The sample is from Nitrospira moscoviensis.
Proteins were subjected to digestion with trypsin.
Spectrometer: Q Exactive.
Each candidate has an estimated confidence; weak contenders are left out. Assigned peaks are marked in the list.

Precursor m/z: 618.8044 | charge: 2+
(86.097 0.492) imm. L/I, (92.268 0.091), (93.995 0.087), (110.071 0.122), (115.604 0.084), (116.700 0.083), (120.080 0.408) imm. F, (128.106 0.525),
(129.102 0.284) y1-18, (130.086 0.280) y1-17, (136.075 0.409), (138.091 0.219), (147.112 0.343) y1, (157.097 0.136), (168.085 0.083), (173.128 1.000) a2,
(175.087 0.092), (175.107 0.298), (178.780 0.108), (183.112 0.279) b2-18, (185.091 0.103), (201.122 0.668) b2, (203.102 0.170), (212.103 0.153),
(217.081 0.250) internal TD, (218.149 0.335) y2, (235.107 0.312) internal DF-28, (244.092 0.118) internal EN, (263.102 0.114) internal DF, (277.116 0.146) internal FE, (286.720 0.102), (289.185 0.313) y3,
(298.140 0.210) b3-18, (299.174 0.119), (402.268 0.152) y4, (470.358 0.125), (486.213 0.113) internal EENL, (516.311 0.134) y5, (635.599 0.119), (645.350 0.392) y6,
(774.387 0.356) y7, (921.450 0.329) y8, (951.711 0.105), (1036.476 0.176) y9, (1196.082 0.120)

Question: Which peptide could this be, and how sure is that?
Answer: VTDFEENLAAK (secure, 99%)